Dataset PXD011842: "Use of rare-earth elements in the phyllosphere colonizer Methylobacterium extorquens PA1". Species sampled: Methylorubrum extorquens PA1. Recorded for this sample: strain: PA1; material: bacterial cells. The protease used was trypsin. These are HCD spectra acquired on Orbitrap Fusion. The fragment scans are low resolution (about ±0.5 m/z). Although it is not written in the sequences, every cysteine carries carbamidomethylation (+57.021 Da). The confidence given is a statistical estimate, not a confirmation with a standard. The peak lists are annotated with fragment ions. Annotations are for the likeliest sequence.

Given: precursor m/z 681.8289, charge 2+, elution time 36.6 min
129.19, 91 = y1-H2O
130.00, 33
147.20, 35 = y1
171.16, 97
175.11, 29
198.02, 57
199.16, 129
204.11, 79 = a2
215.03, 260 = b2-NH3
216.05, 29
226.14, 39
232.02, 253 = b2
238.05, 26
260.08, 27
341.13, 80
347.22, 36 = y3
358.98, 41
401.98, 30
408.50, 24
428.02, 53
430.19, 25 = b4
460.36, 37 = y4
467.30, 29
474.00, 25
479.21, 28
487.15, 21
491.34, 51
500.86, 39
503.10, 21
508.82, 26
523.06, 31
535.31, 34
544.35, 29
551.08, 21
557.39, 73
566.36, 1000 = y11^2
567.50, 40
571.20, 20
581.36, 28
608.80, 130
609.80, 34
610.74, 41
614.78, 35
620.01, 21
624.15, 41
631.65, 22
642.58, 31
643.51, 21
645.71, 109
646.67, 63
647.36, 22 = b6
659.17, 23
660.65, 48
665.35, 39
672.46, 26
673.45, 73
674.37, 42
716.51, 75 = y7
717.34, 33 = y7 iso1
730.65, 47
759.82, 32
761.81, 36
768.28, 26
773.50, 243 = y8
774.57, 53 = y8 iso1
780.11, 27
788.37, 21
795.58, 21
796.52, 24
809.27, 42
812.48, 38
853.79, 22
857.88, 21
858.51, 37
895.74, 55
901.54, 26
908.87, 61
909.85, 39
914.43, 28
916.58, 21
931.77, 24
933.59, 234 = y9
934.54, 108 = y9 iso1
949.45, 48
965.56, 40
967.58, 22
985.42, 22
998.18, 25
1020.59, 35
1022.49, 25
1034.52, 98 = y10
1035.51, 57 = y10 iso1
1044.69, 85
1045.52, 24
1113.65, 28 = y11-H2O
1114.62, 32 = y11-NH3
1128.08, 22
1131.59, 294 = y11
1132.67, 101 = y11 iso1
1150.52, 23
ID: ACPTCGAGQLSLK
Assignment confidence: almost certain
Elemental formula: C55H95N17O19S2; Theoretical neutral mass: 1361.6432 Da; Bond coverage: 8 of 12; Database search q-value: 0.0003; Observed mass: 1361.643 Da; Stretches of unproven order: A1-C2, A7-Q9, S11-L12